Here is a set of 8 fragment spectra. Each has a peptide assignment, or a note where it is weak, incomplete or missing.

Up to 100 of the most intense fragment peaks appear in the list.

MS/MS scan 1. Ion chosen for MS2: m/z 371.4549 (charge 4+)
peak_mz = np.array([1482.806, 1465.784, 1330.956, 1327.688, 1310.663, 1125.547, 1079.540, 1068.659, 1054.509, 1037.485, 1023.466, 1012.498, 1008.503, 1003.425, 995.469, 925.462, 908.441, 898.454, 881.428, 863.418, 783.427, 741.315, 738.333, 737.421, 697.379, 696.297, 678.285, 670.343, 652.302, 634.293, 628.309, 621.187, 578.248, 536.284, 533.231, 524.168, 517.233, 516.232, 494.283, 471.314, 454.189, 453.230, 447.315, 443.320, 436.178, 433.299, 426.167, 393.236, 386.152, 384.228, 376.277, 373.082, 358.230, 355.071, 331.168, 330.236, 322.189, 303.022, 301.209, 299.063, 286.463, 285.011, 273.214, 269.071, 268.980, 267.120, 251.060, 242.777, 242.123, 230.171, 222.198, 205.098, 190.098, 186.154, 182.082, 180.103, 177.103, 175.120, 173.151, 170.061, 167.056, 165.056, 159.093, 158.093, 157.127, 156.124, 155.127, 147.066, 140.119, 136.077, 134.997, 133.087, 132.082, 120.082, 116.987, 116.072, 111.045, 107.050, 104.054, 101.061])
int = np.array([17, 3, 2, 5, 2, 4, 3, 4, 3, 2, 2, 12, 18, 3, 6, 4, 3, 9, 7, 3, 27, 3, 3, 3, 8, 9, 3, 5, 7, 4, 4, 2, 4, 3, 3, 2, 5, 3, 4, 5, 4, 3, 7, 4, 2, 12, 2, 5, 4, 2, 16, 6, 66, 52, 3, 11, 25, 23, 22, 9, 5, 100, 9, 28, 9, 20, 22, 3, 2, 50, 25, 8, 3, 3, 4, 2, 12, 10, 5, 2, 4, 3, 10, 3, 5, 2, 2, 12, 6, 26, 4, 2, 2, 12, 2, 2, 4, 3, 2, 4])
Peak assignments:
* 376.277 = y1 +K(+229.16)
* 447.315 = y2 +A
* 898.454 = y6
* 1012.498 = y7 +N
* 301.209 = b1 +(+229.16)-A
* 358.230 = b2 +G
* 471.314 = b3 +L
* 738.333 = b5 +ND(+37.95)
* 908.441 = b7 +LG
* 881.428 = y6-NH3
* 995.469 = y7-NH3
* 273.214 = a1
* 330.236 = a2
* 443.320 = a3
* 1482.806 = p
* 230.171 = tag ion
First choice: (+229.16)-AGLNDLGQAK(+229.16) + a calcium ion in place of two protons (+37.947 Da) (site open)
Confidence: 90%
Other candidates: none

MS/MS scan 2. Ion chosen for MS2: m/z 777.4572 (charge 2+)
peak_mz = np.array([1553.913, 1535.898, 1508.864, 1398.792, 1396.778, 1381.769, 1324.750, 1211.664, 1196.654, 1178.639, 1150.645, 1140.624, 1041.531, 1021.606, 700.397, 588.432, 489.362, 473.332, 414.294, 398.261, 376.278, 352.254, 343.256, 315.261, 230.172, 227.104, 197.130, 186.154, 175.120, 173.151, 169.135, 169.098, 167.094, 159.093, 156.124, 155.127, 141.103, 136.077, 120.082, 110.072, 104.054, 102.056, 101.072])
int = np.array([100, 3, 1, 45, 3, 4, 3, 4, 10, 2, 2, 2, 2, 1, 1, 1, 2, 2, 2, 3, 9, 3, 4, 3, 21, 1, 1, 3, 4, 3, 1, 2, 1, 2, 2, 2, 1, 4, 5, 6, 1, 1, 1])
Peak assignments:
* 376.278 = y1 +K(+229.16)
* 1140.624 = y7
* 1211.664 = y8 +A
* 343.256 = b1 +(+229.16)-L
* 414.294 = b2 +A
* 1178.639 = b8
* 315.261 = a1
* 473.332 = a3
* 1150.645 = a8
* 1553.913 = p
* 159.093 = immonium W
* 230.172 = tag ion
First choice: (+229.16)-LASWLNLEK(+229.16) with a sodium ion in place of a proton (+21.982 Da) (unlocalised)
Confidence: 30%
Other candidates: none

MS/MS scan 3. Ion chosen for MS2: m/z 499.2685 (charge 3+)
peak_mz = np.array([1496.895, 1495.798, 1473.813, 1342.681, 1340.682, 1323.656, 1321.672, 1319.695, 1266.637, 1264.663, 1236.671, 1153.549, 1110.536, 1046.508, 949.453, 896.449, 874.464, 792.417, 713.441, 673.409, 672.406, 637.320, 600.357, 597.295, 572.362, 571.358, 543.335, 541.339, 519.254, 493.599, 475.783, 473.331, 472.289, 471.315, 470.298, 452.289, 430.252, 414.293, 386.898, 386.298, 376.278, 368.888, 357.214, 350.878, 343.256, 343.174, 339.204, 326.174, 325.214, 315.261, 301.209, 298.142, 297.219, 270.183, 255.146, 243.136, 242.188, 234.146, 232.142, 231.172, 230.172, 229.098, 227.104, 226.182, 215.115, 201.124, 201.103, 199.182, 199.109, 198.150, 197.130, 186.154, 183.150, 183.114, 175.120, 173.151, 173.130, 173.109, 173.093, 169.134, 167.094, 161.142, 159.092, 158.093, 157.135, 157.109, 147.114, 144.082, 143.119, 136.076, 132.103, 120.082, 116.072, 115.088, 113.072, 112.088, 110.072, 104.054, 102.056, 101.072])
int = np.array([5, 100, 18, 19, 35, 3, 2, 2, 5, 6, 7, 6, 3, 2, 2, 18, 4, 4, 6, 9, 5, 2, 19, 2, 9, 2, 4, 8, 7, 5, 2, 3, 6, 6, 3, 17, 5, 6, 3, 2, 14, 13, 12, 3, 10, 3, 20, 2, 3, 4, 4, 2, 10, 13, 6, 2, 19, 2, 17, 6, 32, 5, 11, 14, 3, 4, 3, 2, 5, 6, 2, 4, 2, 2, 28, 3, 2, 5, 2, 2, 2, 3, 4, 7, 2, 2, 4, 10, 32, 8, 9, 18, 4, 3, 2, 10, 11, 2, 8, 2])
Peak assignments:
* 175.120 = y1 +R
* 232.142 = y2 +G
* 519.254 = y5 +ASE
* 896.449 = y8 +LLE(+21.98)
* 1153.549 = y11 +AGE
* 343.256 = b1 +(+229.16)-L
* 414.293 = b2 +A
* 471.315 = b3 +G
* 600.357 = b4 +E
* 713.441 = b5 +L
* 1264.663 = b10
* 157.109 = y1-H2O
* 158.093 = y1-NH3
* 215.115 = y2-NH3
* 343.174 = y3-H2O
* 315.261 = a1
* 386.298 = a2
* 572.362 = a4
* 1236.671 = a10
* 493.599 = p-NH3^3
* 1495.798 = p
* 102.056 = immonium E
* 112.088 = immonium R-NH3
* 230.172 = tag ion
First choice: (+229.16)-LAGELLEASEGR and a sodium ion in place of a proton (+21.982 Da), position not fixed by the fragments
Confidence: 90%
Other candidates: none

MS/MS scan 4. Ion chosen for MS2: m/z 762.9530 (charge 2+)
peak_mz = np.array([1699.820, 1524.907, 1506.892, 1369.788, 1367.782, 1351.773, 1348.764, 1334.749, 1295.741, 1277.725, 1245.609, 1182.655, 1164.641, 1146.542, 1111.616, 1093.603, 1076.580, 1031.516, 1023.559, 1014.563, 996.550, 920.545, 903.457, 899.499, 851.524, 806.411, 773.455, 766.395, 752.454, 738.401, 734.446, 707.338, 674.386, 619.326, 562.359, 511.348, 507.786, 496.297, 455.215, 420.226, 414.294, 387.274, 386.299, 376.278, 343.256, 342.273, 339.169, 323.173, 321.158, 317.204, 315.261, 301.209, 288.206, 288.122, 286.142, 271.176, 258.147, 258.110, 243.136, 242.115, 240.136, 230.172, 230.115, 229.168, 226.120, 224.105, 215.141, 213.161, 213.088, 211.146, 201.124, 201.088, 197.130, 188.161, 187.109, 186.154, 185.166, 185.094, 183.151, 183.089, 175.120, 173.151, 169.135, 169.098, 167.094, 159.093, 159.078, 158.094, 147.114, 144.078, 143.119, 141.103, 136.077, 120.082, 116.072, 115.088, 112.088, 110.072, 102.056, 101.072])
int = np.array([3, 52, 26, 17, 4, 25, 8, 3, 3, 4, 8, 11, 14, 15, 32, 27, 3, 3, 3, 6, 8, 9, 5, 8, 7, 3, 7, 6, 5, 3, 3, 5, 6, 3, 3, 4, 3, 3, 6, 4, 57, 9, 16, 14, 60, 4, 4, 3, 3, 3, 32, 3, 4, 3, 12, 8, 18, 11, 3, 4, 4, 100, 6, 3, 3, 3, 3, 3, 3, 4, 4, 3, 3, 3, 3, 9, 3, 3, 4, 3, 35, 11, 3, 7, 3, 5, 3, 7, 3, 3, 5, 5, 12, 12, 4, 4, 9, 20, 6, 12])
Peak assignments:
* 175.120 = y1 +R
* 288.206 = y2 +L
* 387.274 = y3 +V
* 674.386 = y6 +SAE
* 773.455 = y7 +V
* 1014.563 = y9 +P(+15.99)Q
* 507.786 = y9^2
* 1111.616 = y10 +P
* 1182.655 = y11 +A
* 343.256 = b1 +(+229.16)-L
* 414.294 = b2 +A
* 511.348 = b3 +P
* 752.454 = b5 +P(+15.99)Q
* 851.524 = b6 +V
* 158.094 = y1-NH3
* 271.176 = y2-NH3
* 996.550 = y9-H2O
* 1093.603 = y10-H2O
* 1164.641 = y11-H2O
* 734.446 = b5-H2O
* 920.545 = b7-H2O
* 315.261 = a1
* 386.299 = a2
* 1524.907 = p
* 240.136 = VSA-H2O internal
* 258.147 = VSA internal
* 288.122 = SAE internal
* 339.169 = PP(+15.99)Q internal
* 101.072 = immonium Q
* 102.056 = immonium E
* 112.088 = immonium R-NH3
* 230.172 = tag ion
First choice: (+229.16)-LAPP(+15.99)QVSAEVLR
Confidence: 70%
Other candidates: none

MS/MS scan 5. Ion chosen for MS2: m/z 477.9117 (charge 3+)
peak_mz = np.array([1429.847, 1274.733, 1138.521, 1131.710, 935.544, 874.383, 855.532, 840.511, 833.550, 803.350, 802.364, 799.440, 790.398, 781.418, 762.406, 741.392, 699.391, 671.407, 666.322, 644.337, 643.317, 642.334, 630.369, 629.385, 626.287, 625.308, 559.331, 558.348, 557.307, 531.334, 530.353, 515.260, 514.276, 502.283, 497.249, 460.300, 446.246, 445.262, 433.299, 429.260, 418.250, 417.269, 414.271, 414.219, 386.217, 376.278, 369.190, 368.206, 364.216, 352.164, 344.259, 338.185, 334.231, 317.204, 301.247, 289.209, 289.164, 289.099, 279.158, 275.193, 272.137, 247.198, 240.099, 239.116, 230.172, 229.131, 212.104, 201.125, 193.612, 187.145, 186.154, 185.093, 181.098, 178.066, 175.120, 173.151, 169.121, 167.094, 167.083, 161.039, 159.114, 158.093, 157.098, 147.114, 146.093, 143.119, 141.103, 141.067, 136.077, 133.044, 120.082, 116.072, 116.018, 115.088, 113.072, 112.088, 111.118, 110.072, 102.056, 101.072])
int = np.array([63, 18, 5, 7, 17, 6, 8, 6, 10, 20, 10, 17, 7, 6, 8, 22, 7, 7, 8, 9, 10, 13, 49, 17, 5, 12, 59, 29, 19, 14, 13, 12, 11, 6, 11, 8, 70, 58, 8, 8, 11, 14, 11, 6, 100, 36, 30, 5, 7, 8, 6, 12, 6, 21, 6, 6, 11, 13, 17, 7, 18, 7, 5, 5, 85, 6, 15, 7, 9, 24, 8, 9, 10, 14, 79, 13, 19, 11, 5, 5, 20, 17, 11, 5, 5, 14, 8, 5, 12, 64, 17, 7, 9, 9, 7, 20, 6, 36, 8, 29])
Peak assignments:
* 175.120 = y1 +R
* 289.164 = y2 +N
* 386.217 = y3 +P
* 193.612 = y3^2
* 514.276 = y4 +Q
* 642.334 = y5 +Q
* 802.364 = y6 +C(+57.02)
* 317.204 = b1 +(+229.16)-S
* 446.246 = b2 +Q(+0.98)
* 559.331 = b3 +I
* 630.369 = b4 +A
* 790.398 = b5 +C(+57.02)
* 158.093 = y1-NH3
* 272.137 = y2-NH3
* 368.206 = y3-H2O
* 369.190 = y3-NH3
* 497.249 = y4-NH3
* 625.308 = y5-NH3
* 289.209 = a1
* 418.250 = a2
* 531.334 = a3
* 762.406 = a5
* 101.072 = immonium Q
* 112.088 = immonium R-NH3
* 133.044 = immonium C(cam)
* 230.172 = tag ion
First choice: (+229.16)-SQ(+0.98)IAC(+57.02)QQPNR
Confidence: 55%
Other candidates: (+229.16)-SQIAC(+57.02)QQ(+0.98)PNR (confidence 30%); (+229.16)-SQIAC(+57.02)Q(+0.98)QPNR (confidence 15%)
Positional isomers that this scan does not fully resolve.

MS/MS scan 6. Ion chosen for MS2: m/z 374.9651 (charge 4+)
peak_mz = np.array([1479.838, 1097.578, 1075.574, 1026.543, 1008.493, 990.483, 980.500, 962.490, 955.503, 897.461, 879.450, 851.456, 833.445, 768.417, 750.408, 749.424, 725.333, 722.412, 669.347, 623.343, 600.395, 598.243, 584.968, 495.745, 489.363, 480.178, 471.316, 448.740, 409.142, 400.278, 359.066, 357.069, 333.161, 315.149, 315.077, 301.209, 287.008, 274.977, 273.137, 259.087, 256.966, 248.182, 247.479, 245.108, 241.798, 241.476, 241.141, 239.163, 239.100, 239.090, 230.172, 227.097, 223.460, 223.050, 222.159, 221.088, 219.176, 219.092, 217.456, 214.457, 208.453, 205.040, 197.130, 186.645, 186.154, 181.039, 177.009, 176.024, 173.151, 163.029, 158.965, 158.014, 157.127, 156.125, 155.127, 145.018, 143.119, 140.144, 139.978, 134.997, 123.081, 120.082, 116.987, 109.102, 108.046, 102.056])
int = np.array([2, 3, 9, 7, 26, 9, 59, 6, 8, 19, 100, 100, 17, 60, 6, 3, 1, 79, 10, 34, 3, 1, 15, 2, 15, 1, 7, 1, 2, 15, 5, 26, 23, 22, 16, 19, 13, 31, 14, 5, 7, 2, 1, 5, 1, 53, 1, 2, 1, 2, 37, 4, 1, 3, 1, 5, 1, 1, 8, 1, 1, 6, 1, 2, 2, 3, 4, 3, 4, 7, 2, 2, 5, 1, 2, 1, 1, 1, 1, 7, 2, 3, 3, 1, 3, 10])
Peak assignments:
* 489.363 = y2 +LK(+229.16)
* 955.503 = y6
* 1026.543 = y7 +A
* 1097.578 = y8 +A
* 301.209 = b1 +(+229.16)-A
* 400.278 = b2 +V
* 471.316 = b3 +A
* 879.450 = b7
* 1008.493 = b8 +E
* 600.395 = y3-H2O
* 990.483 = b8-H2O
* 851.456 = a7
* 980.500 = a8
* 409.142 = AAVE(+37.95) internal
* 102.056 = immonium E
* 230.172 = tag ion
First choice: (+229.16)-AVAAAVEELK(+229.16), carrying a calcium ion in place of two protons (+37.947 Da) at an undetermined site
Confidence: 90%
Other candidates: none

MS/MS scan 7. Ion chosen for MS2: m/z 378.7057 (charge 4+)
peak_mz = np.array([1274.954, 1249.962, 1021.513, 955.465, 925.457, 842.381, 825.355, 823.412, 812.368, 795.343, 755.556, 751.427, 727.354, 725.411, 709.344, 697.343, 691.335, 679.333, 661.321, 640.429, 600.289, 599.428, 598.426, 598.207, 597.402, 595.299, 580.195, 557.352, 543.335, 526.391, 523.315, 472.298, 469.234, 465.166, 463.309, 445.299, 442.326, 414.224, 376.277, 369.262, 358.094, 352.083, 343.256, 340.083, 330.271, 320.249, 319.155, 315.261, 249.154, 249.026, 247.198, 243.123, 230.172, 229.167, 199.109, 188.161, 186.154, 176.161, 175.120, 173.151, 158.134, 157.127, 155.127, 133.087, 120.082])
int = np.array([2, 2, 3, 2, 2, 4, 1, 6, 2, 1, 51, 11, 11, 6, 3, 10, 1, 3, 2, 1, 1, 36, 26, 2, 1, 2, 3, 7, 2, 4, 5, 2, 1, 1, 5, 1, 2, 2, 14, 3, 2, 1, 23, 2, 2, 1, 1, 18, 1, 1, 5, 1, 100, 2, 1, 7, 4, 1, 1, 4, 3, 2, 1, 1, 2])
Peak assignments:
* 376.277 = y1 +K(+229.16)
* 463.309 = y2 +S
* 727.354 = y4 +PE(+37.95)
* 842.381 = y5 +D
* 955.465 = y6 +I
* 343.256 = b1 +(+229.16)-I
* 442.326 = b2 +V
* 557.352 = b3 +D
* 445.299 = y2-H2O
* 709.344 = y4-H2O
* 825.355 = y5-NH3
* 469.234 = y6-H2O^2
* 315.261 = a1
* 352.083 = PE(+37.95)S internal
* 230.172 = tag ion
First choice: (+229.16)-IVDIDPESK(+229.16) + a calcium ion in place of two protons (+37.947 Da) (site open)
Confidence: 90%
Other candidates: none

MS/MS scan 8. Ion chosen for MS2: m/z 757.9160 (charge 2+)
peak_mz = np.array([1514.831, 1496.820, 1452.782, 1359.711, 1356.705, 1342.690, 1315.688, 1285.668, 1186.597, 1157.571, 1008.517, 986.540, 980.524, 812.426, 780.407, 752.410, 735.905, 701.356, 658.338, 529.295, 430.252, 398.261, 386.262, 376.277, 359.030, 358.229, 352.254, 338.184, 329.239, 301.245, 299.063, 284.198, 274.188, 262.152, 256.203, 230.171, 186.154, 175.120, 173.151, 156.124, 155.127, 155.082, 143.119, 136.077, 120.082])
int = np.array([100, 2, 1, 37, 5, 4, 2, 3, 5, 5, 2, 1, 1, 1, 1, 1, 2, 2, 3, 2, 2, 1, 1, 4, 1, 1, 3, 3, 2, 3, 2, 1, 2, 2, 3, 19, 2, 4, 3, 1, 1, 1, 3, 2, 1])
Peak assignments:
* 376.277 = y1 +K(+229.16)
* 658.338 = y3 +E(+21.98)M
* 1186.597 = y9
* 329.239 = b1 +(+229.16)-V
* 386.262 = b2 +G
* 1008.517 = b8
* 301.245 = a1
* 980.524 = a8
* 1514.831 = p
* 230.171 = tag ion
First choice: (+229.16)-VGAATEVEMK(+229.16) + a sodium ion in place of a proton (+21.982 Da) (site open)
Confidence: 40%
Other candidates: none

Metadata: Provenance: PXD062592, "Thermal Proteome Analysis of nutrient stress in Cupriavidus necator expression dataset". The sample analysed here came from Cupriavidus necator H16. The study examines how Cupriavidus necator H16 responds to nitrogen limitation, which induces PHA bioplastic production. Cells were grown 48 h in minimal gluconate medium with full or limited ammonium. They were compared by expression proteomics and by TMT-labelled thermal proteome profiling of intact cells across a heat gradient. Protease: trypsin. MS/MS acquired on Q Exactive. These are deconvoluted peaks, so an ion of higher charge, the precursor included, can appear at its 1+ m/z.